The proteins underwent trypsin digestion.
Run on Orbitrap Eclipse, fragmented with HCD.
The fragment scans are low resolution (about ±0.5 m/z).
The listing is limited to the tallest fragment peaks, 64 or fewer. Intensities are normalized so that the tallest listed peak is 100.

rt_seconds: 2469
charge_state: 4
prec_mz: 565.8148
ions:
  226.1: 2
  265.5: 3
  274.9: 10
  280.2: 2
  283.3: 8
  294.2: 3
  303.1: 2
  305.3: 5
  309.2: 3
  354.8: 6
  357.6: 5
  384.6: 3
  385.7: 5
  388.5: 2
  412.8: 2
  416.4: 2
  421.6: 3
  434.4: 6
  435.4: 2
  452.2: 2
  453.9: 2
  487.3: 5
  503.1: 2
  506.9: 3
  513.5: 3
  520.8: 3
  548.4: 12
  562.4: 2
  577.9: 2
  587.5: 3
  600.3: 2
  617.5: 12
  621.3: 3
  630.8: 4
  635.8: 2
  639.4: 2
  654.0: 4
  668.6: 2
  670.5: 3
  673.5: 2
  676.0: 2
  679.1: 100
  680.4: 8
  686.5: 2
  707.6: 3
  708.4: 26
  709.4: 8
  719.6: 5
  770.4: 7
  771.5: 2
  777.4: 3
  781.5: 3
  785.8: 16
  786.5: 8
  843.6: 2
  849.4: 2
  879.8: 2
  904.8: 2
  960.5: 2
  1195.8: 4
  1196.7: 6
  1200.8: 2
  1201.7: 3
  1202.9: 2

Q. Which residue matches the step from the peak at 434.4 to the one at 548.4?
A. The gap is 114.0, which matches asparagine (N), residue mass 114.0.

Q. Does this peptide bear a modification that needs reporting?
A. Yes, modified as follows: a TMTpro tag on the N-terminus, carbamidomethylation on C3 and a TMTpro tag on K8.

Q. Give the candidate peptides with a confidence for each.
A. [+304.2071]-ENC[+57.0215]PVPGK[+304.2071]PGEAVAAR (0.99)

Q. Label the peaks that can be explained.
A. y11++ 679.1 | b3+ 708.4 | b9-H2O++ or b9-NH3++ 785.8 | b2+ 548.4 | b2++ 274.9 | a3+ 680.4 | b3+ 13C 709.4 | y8+ 770.4 | b1+ 434.4 | y5+ 487.3 | y8++ 385.7 | b1+ 13C 435.4 | y4+ 416.4 | y8+ 13C 771.5